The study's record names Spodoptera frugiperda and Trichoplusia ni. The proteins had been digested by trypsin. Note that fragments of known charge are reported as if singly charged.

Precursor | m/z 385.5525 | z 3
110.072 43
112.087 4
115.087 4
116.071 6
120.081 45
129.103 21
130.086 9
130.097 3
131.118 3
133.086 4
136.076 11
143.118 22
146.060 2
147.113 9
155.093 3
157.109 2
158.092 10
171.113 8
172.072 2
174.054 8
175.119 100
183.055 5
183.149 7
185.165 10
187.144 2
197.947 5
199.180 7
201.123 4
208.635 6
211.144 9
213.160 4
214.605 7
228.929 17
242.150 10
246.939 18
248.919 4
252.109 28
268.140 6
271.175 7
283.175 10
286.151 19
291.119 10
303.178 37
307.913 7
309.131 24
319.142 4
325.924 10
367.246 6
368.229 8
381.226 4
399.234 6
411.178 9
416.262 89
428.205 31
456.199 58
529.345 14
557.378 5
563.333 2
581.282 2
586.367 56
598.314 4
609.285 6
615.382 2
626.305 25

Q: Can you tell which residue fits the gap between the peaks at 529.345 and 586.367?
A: The residue mass of glycine (G) is 57.021, which matches the gap of 57.022.

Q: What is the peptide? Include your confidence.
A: HNGFLGILQR
Certainty: 99%

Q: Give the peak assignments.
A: y1 (175.119) | y2 (303.178) | y3 (416.262) | y3^2 (208.635) | y4 (529.345) | y5 (586.367) | b2 (252.109) | b3 (309.131) | b4 (456.199) | b6 (626.305) | y1-H2O (157.109) | y1-NH3 (158.092) | y2-NH3 (286.151) | y3-NH3 (399.234) | b3-H2O (291.119) | a4 (428.205) | a6 (598.314) | LG-CO internal (143.118) | LG internal (171.113) | NG internal (172.072) | LQ internal (242.150) | NGF internal (319.142) | immonium H (110.072) | immonium R-NH3 (112.087) | immonium F (120.081)

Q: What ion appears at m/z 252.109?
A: m/z 252.109 corresponds to b2, i.e. the first 2 residues (HN), charge 1+.

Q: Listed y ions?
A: y1, y2, y3, y4 and y5.

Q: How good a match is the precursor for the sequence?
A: Computed m/z 385.5525, giving 0.0 ppm error.